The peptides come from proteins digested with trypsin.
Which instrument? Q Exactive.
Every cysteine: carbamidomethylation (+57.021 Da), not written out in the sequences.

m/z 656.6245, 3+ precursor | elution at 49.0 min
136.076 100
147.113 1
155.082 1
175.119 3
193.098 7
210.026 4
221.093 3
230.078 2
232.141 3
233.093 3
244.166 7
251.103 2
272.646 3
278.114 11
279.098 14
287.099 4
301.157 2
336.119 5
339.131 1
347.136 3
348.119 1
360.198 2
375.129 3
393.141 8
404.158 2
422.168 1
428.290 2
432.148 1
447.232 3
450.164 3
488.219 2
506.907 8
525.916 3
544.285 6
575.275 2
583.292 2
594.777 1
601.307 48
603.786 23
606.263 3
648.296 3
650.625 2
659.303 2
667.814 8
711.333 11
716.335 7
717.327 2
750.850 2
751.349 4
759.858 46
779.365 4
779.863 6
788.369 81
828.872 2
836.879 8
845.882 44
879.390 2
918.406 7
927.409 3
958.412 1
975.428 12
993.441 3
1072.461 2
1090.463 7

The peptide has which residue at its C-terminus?
That is arginine (R).

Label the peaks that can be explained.
Y immonium (136.076), GP internal (155.082), y(1) (175.119), GY-CO internal (193.098), GY internal (221.093), y(2) (232.141), YD-CO internal (251.103), y(5)²⁺ (272.646), b(3) (278.114), YD internal (279.098), y(6)²⁺ (301.157), GYD internal (336.119), y(3) (360.198), b(4)-H2O (375.129), b(4) (393.141), a(5) (422.168), b(5)-H2O (432.148), y(4) (447.232), b(5) (450.164), b(10)²⁺ (488.219), y(5) (544.285), y(11)²⁺ (575.275), y(6)-H2O (583.292), y(12)-H2O²⁺ (594.777), y(6) (601.307), y(12)²⁺ (603.786), precursor-H2O³⁺ (650.625), y(13)-NH3²⁺ (659.303), y(13)²⁺ (667.814), y(14)²⁺ (711.333), y(7) (716.335), y(15)-H2O²⁺ (750.850), y(15)-NH3²⁺ (751.349), y(15)²⁺ (759.858), y(16)-H2O²⁺ (779.365), y(16)-NH3²⁺ (779.863), y(16)²⁺ (788.369), y(17)-H2O²⁺ (836.879), y(17)²⁺ (845.882), y(8) (879.390), y(9)-H2O (918.406), y(18)²⁺ (927.409), b(10)-NH3 (958.412), b(10) (975.428), y(10) (993.441)

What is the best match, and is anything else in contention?
GGYDGPSQGRGGYDGPSQGR, 99%

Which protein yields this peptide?
T4O12.22 (Q9LQR7), residues 295 to 314 (other genes whose proteins hold it: 2).